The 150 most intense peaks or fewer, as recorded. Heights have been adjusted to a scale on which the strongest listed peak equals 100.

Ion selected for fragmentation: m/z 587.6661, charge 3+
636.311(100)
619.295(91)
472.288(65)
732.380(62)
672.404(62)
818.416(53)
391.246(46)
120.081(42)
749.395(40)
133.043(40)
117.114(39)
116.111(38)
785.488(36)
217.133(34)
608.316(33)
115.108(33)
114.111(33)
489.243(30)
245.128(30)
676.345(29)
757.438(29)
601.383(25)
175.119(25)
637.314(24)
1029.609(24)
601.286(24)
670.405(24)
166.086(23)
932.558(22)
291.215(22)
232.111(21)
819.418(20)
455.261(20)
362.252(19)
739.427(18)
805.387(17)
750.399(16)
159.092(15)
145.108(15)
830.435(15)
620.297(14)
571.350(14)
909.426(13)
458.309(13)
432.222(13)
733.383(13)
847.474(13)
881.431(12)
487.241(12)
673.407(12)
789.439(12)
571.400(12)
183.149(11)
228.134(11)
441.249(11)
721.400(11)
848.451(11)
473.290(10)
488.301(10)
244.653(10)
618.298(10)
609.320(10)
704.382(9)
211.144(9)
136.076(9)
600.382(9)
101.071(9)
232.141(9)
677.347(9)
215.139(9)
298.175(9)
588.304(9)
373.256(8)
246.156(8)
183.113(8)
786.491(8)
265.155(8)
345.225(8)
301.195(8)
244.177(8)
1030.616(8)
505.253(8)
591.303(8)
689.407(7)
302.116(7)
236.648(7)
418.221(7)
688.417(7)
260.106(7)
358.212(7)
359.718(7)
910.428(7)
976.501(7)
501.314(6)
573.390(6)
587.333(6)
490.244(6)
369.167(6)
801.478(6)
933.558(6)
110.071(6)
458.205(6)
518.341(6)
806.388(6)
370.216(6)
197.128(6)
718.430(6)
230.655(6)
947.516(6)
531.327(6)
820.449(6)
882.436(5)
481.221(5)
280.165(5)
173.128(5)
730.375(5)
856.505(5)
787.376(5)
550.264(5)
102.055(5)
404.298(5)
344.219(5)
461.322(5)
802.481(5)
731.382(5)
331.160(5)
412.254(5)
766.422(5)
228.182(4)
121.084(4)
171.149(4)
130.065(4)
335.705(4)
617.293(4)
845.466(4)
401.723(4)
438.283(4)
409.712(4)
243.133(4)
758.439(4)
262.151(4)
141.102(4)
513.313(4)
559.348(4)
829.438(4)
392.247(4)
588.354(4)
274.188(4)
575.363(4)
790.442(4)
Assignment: [+144.1021]-SWSNIPFITVPLSR
Confidence: 0.99
Mods: an iTRAQ 4-plex tag on the N-terminus
Calculated mass: 1759.9743 Da
Explained intensity: 39%
Annotated peaks: 114.11 reporter ion; 115.11 reporter ion; 116.11 reporter ion; 117.11 reporter ion; 120.08 imm. F; 121.08 imm. F 13C; 145.11 tag ion; 159.09 imm. W; 175.12 y1; 228.13 y4-NH3++; 232.14 b1; 236.65 y4++; 262.15 y2; 280.17 int. TVP-H2O; 298.18 int. TVP; 358.21 y3-NH3; 418.22 b2; 455.26 y4-NH3; 472.29 y4; 473.29 y4 13C; 487.24 b3-H2O; 505.25 b3; 591.30 a4; 601.29 b4-H2O; 619.30 b4; 620.30 b4 13C; 672.40 y6; 673.41 y6 13C; 704.38 a5; 732.38 b5; 733.38 b5 13C; 785.49 y7; 786.49 y7 13C; 829.44 b6; 932.56 y8; 933.56 y8 13C; 976.50 b7; 1029.61 y9; 1030.62 y9 13C

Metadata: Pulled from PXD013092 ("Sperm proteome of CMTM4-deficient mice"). Organism of origin: Mus musculus. The sample: material: sperm; itraq mix: Cmtm4 knockout and wild type. Proteins were proteolysed with trypsin. Instrument: Q Exactive.